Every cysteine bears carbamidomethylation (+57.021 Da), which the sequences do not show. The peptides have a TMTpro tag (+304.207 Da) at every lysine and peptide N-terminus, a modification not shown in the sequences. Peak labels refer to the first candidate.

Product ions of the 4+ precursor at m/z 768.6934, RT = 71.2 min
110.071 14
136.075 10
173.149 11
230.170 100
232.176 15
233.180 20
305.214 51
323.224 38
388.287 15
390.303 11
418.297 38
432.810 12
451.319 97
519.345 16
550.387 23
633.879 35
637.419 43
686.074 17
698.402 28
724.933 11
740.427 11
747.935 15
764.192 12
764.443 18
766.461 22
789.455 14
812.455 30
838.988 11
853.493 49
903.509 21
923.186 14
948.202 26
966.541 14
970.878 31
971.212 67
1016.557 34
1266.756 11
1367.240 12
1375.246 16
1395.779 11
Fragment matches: imm. Y 136.075, tag ion 305.214, a1 390.303, b1 418.297, y1 451.319, y2 550.387, b6++ 633.879, y3 637.419, b10+++ 686.074, b7++ 698.402, y7++ 724.933, b11+++ 740.427, b8++ 747.935, precursor-H2O++++ 764.192, precursor-NH3++++ 764.443, y4 766.461, y8++ 789.455, b9++ 812.455, y9++ 838.988, y5 853.493, y10++ 903.509, y6 1016.557, b6 1266.756
Rank 1: LKGTE(me)DEVEKYSESVK
How sure: tentative, 45%
Lower-ranked matches: LKGTED(me)EVEKYSESVK (tentative, 40%)
Localization is not certain.
Source protein: Tropomyosin beta chain (TPM2, P07951)

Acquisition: The specimen is from Homo sapiens. The proteins had been digested by trypsin. Instrument: Orbitrap Exploris 480, HCD.